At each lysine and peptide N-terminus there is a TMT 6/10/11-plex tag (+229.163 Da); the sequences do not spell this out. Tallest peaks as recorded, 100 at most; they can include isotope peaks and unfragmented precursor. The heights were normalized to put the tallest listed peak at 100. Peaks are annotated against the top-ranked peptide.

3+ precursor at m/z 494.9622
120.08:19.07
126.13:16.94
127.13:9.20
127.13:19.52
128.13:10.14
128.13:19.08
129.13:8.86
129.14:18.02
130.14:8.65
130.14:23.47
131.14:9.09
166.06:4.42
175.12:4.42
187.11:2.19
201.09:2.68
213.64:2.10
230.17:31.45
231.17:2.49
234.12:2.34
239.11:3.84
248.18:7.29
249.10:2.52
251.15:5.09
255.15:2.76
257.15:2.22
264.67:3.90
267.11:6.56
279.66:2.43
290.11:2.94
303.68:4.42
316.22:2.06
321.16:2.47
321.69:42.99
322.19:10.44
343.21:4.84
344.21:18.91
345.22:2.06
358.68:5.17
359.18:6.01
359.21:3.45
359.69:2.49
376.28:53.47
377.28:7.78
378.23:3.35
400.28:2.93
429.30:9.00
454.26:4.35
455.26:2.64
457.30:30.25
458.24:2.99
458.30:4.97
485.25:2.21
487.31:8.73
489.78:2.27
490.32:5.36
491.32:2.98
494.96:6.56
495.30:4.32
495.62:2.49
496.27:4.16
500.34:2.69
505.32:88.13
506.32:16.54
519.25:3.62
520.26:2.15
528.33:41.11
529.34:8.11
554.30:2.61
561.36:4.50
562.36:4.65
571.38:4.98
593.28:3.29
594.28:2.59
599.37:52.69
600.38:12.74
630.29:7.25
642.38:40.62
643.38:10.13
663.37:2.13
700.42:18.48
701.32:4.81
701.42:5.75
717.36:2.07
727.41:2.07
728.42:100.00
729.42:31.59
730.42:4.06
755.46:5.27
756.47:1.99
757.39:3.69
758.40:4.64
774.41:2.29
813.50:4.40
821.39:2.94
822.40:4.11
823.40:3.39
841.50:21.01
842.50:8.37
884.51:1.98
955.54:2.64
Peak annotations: {"376.28": "y1 +K", "505.32": "y2 +E", "642.38": "y3 +H", "321.69": "y3²⁺", "755.46": "y4 +I", "378.23": "y4²⁺", "884.51": "y5 +E", "955.54": "y6 +A", "344.21": "b1 +N", "457.30": "b2 +I", "528.33": "b3 +A", "599.37": "b4 +A", "728.42": "b5 +E", "841.50": "b6 +I", "489.78": "b7²⁺ +H", "554.30": "b8²⁺ +E", "487.31": "y2-H2O", "316.22": "a1", "429.30": "a2", "500.34": "a3", "571.38": "a4", "700.42": "a5", "813.50": "a6", "494.96": "parent³⁺", "201.09": "internal-AE", "239.11": "internal-HE-CO", "249.10": "internal-HE-H2O", "251.15": "internal-IH", "267.11": "internal-HE", "230.17": "whole tag", "126.13": "reporter", "127.13": "reporter", "127.13": "reporter", "128.13": "reporter", "128.13": "reporter", "129.13": "reporter", "129.14": "reporter", "130.14": "reporter", "130.14": "reporter", "131.14": "reporter", "231.17": "whole tag M+1", "322.19": "y3²⁺ M+1", "345.22": "b1 M+1", "377.28": "y1 M+1", "458.30": "b2 M+1", "495.30": "parent³⁺ M+1", "506.32": "y2 M+1", "529.34": "b3 M+1", "600.38": "b4 M+1", "643.38": "y3 M+1", "701.42": "a5 M+1", "729.42": "b5 M+1", "730.42": "b5 M+2", "756.47": "y4 M+1", "842.50": "b6 M+1"}
Top hit: NIAAEIHEK - very strong
Mods: only the fixed ones | Calculated monoisotopic mass: 1481.8608 Da | Mass error: +2.7 ppm | Matched intensity: 84% | Bond coverage: 8 of 8 | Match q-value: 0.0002 | From protein: Eukaryotic translation initiation factor 5 (eIF5, Q9VXK6) | Organism: Drosophila melanogaster | Measured neutral mass: 1481.865 Da | Residues the ladder does not order: none

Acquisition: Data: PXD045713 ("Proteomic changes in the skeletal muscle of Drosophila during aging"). The biological material was derived from Drosophila melanogaster. Recorded for this sample: run type: fraction series; strain: w1118; material: thorax (skeletal muscle), male; mixed conditions: age 1 week and 8 weeks; fraction: 15. Protease used: trypsin. The instrument in this experiment was Orbitrap Fusion; ions were fragmented by HCD.